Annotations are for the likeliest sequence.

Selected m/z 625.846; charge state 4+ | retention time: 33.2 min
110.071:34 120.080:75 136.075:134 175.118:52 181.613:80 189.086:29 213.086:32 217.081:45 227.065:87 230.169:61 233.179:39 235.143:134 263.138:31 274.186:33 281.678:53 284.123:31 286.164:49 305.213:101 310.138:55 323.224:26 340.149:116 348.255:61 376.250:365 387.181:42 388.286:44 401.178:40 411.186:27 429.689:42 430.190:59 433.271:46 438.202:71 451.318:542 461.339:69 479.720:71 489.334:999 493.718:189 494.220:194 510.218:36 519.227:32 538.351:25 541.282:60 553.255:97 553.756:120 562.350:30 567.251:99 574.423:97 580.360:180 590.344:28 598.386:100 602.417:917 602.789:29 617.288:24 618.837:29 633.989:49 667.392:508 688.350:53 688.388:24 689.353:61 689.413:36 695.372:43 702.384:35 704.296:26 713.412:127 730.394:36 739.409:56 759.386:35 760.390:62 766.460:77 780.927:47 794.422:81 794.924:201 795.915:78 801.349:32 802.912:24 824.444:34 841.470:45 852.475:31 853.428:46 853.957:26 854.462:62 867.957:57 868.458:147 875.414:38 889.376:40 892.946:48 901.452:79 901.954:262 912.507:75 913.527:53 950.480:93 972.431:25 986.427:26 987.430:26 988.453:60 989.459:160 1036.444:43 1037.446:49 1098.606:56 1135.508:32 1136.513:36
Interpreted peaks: 451.318 = y1+, 580.360 = y2+, 667.392 = y3+, 766.460 = y4+, 913.527 = y5+, 1098.606 = y7+, 695.372 = y10++, 901.452 = y14++, 376.250 = b1+, 489.334 = b2+, 602.417 = b3+, 730.394 = b12++, 794.422 = b13++, 867.957 = b14++, 562.350 = y2-H2O+, 281.678 = y2-H2O++, 892.946 = y14-NH3++, 348.255 = a1+, 461.339 = a2+, 574.423 = a3+, 189.086 = int SE-CO, 213.086 = int PD, 217.081 = int SE, 284.123 = int PDA, 310.138 = int PPD, 510.218 = int PPDAE, 110.071 = imm. H, 120.080 = imm. F, 305.213 = intact tag
Candidate: [+304.2071]-ALLPPDAEGPHGQFVSEK[+304.2071] (99%)
Modifications: a TMTpro tag on the N-terminus and a TMTpro tag on K18 | Explained intensity: 51% | Bonds covered: 12 of 17 | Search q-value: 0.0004 | Species: Homo sapiens | Termini: one end was not made by the enzyme | Residues the ladder does not order: P5-E8, G9-H11

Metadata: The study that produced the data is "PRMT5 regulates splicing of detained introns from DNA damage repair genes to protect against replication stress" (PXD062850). The sample was prepared from Homo sapiens. Sample conditions: material: Merkel cell carcinoma cells. Digested with trypsin. Instrument: Orbitrap Eclipse; fragmentation: HCD.